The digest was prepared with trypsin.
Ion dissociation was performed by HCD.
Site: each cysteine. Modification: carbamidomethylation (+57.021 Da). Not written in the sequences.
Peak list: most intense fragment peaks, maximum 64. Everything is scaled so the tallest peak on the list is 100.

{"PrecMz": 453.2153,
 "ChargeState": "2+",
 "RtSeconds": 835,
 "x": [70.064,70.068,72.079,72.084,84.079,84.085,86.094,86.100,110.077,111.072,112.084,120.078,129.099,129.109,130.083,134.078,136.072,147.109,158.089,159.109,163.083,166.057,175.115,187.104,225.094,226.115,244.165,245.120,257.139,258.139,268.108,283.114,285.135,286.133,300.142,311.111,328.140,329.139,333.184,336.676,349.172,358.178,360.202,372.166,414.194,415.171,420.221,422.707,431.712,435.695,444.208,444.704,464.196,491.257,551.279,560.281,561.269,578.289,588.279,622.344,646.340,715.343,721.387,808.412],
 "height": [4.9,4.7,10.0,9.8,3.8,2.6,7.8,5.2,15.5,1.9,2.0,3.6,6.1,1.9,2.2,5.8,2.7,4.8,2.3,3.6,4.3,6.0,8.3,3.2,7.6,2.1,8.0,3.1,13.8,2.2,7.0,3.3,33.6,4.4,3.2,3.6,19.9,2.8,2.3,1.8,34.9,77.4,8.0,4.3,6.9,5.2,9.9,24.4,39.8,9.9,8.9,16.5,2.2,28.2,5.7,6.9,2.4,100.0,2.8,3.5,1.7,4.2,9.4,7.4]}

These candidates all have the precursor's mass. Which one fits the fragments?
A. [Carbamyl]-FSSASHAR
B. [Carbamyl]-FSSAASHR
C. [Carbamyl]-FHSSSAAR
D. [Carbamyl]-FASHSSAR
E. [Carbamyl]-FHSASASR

Option: E; peptide: [Carbamyl]-FHSASASR. Matches (b and y ions) = 2 for A, 2 for B, 6 for C, 4 for D and 8 for E.

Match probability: 99%
Marked peaks:
300.142 → a2
328.140 → b2
333.184 → y3
349.172 → y7-18^2
358.178 → y7^2
415.171 → b3
420.221 → y4
444.208 → precursor-18^2
444.704 → precursor-17^2
491.257 → y5
560.281 → y6-18
578.289 → y6
715.343 → y7